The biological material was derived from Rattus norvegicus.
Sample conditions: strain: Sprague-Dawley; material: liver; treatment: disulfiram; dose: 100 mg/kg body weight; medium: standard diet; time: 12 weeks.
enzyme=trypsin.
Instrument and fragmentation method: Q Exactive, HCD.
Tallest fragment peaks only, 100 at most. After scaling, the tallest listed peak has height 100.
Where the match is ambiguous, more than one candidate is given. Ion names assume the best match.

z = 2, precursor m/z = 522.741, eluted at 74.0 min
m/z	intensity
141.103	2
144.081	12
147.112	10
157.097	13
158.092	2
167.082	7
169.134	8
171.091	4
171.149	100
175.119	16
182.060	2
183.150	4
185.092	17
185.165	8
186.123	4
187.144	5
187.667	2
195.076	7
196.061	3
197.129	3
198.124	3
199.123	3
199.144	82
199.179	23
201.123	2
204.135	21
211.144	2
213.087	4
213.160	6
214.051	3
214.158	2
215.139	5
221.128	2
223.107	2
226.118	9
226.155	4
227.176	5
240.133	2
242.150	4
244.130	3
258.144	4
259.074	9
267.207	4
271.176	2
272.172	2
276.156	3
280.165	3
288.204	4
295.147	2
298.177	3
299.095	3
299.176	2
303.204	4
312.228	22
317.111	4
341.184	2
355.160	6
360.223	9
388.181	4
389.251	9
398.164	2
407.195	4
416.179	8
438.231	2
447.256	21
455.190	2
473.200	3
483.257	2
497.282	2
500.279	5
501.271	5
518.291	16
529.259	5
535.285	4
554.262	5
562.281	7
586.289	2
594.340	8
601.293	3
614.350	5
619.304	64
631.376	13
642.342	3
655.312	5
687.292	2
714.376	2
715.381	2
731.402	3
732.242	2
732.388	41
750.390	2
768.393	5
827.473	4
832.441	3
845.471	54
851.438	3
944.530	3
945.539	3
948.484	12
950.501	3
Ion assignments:
147.112,y1
213.087,b2-CH4SO
258.144,y2-H2O
259.074,b2-H2O
276.156,y2
407.195,y3
473.200,b4-H2O
554.262,y4
655.312,y5
750.390,y6-H2O
768.393,y6
Suggested sequence: EM(ox)LTFMEK
Confidence: 90%
Close rivals: -
Modified residues: oxidation on M2 | Molecular formula: C45H73N9O15S2 | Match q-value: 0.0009 | Neutral mass: 1043.467 Da | Order taken from the database: E1-M2